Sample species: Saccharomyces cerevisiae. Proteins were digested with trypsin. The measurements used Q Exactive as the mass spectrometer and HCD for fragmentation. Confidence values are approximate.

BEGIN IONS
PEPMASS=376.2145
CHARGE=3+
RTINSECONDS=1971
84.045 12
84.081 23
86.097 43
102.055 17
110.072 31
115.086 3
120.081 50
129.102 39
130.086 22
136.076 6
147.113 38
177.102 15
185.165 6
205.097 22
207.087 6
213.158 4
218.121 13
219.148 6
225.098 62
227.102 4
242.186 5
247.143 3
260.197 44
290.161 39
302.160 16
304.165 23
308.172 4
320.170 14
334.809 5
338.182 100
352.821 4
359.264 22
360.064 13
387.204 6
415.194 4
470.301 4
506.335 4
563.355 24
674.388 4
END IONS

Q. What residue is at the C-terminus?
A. K = lysine.

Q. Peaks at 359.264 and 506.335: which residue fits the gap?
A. Observed 147.071, residue mass 147.068, matched to phenylalanine (F).

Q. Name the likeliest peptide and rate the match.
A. HSLPEGFVLK
Certainty: confident

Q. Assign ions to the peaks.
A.
ion	m/z
imm. E-H2O	84.045
imm. K-NH3	84.081
imm. L/I	86.097
imm. E	102.055
imm. H	110.072
imm. F	120.081
y1-H2O	129.102
y1-NH3	130.086
y1	147.113
internal GF-CO	177.102
internal VL-CO	185.165
internal GF	205.097
b2-H2O	207.087
internal VL	213.158
b4 2+	218.121
internal FV-CO	219.148
b2	225.098
internal PE	227.102
y2-H2O	242.186
internal FV	247.143
y2	260.197
internal GFV	304.165
b3-H2O	320.170
b3	338.182
y3	359.264
y4	506.335
y5	563.355
y6-H2O	674.388

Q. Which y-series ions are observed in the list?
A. y1, y2, y3, y4 and y5.

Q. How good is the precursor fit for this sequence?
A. The calculated m/z equals 376.2134; accordingly, the error equals +3.0 ppm.

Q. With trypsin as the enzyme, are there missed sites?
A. No site was missed.

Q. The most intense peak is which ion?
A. Ion b3 is the peak at m/z 338.182: the first 3 residues (HSL), charge 1+.